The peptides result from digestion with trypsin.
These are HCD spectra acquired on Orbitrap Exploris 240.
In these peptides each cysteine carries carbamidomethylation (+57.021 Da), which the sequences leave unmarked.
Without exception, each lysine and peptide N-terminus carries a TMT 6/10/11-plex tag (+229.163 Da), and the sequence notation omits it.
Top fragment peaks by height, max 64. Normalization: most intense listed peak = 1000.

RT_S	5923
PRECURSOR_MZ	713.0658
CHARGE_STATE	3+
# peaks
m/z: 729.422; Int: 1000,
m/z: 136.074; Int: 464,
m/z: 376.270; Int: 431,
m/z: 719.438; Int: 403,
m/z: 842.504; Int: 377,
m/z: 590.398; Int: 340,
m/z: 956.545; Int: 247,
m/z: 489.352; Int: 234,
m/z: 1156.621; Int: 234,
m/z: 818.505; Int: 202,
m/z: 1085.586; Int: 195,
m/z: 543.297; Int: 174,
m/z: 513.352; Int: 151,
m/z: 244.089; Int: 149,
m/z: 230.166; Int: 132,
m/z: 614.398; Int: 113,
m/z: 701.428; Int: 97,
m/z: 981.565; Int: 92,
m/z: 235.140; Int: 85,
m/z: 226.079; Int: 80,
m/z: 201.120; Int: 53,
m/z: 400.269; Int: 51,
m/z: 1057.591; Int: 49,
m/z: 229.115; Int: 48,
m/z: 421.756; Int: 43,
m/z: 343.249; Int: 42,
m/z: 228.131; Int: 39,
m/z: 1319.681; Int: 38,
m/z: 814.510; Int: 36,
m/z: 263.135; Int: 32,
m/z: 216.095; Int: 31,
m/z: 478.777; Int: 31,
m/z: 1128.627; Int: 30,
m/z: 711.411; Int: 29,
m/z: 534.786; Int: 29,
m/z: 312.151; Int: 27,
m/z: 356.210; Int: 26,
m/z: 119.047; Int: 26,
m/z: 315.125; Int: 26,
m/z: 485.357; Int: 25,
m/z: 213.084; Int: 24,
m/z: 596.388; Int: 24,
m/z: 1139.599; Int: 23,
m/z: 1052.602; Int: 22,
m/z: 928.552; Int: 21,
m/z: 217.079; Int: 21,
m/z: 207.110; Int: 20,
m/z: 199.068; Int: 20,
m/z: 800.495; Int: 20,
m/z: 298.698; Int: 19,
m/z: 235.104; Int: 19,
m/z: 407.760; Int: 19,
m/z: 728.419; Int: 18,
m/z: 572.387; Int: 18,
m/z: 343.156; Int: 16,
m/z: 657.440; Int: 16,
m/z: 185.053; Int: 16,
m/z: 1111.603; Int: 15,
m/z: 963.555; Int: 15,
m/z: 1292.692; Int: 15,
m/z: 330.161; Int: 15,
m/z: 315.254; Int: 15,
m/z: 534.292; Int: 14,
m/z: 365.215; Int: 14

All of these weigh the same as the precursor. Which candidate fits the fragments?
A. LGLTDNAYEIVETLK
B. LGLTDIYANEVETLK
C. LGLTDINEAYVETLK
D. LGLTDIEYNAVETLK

LGLTDINEAYVETLK, listed as C. b and y ions matched: 11 for A, 12 for B, 17 for C and 12 for D.

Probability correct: 0.99
Fragment annotation:
ion	m/z
Y immonium	136.074
int(TD-18)	199.068
int(DI-28)	201.120
int(AY-28)	207.110
int(NE-28)	216.095
int(TD)	217.079
int(NE-18)	226.079
int(IN)	228.131
int(DI)	229.115
intact tag	230.166
int(AY)	235.104
int(YV-28)	235.140
int(NE)	244.089
int(YV)	263.135
int(LTD-18)	312.151
int(NEA)	315.125
a1	315.254
int(LTD)	330.161
int(DIN)	343.156
b1	343.249
y1	376.270
b2	400.269
a3	485.357
y2	489.352
b3	513.352
y3-18	572.387
y3	590.398
b4-18	596.388
b4	614.398
y4-18	701.428
b5-18	711.411
y4	719.438
b5	729.422
y5-18	800.495
a6	814.510
y5	818.505
b6	842.504
a7	928.552
b7	956.545
y6-18	963.555
y6	981.565
y7	1052.602
a8	1057.591
b8	1085.586
a9	1128.627
b9-17	1139.599
b9	1156.621
b10	1319.681